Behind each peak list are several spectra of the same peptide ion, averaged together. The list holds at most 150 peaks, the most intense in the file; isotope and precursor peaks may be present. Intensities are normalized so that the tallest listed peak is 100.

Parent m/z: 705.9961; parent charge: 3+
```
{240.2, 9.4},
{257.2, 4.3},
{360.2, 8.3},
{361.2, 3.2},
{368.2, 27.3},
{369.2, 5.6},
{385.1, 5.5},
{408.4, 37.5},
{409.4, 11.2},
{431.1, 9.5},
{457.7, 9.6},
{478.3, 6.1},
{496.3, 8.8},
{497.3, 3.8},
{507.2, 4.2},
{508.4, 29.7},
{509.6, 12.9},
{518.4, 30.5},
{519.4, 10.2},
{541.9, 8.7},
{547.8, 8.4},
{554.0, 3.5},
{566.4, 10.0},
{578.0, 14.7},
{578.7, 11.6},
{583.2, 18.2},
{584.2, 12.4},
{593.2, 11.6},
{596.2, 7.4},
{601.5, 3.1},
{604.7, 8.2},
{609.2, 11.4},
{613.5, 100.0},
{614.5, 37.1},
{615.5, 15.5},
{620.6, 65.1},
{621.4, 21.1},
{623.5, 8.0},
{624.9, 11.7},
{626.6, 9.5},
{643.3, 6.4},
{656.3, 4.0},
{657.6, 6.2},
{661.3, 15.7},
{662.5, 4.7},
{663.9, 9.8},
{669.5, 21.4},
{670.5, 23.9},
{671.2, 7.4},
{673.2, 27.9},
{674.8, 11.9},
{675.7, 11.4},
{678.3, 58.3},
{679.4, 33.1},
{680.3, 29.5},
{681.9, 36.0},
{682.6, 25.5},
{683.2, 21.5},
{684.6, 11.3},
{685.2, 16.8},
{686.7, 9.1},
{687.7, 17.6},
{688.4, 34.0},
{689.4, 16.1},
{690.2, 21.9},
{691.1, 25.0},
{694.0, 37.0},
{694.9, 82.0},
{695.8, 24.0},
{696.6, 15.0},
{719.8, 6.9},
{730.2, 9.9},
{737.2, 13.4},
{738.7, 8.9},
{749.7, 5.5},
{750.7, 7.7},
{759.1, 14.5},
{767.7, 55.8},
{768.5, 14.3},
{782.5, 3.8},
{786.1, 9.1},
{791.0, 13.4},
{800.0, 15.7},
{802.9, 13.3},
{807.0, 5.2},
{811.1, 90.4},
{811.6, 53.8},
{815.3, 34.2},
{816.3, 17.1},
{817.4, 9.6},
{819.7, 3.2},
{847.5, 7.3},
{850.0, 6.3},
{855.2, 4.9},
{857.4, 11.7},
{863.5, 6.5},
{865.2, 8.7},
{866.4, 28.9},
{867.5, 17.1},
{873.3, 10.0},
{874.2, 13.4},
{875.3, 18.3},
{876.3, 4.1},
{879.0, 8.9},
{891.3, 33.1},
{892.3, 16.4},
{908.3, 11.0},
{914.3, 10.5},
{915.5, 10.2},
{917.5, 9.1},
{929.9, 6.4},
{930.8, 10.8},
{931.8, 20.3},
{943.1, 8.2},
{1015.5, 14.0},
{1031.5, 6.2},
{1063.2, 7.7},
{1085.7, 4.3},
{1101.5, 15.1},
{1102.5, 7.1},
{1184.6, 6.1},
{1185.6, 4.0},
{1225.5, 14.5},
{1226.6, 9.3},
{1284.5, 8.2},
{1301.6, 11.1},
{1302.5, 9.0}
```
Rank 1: Q(pyro)QQQSGNHPITVHC(cam)SAGAGR [very high]
Mods: cyclisation to pyroglutamate on Q1 and carbamidomethylation on C14 | Explained intensity: 40% | Backbone bonds with an ion: 14 of 19 | Protein match: Receptor-type tyrosine-protein phosphatase alpha (Ptpra, Q03348) | Position in protein: 713-732 | Protein's organism: Rattus norvegicus | Residues whose order the peaks leave open: Q1-Q2, G6-N7, P9-I10, G17-A18, G19-R20
Fragment ions: b2 240.2, y4 360.2, b3 368.2, b3 isotope 369.2, y8++ 408.4, y5 431.1, b4-H2O 478.3, b4 496.3, b4 isotope 497.3, y10++ 508.4, y6 518.4, y6 isotope 519.4, b5 583.2, y12++ 613.5, y7-NH3 661.3, y7 678.3, y7 isotope 679.4, y13++ 681.9, b13++ 719.8, y15++ 767.7, b14++ 800.0, y16++ 811.1, y8 815.3, y8 isotope 816.3, b8-H2O 873.3, b16++ 879.0, b8 891.3, b8 isotope 892.3, y9 914.3, b18++ 943.1, y10 1015.5, b10 1101.5, b10 isotope 1102.5, b11-H2O 1184.6, b11-H2O isotope 1185.6, y12 1225.5, y12 isotope 1226.6, b12 1301.6, b12 isotope 1302.5

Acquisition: Species sampled: Rattus norvegicus. Fragmentation: CID. Fragment tolerance: 0.5 m/z.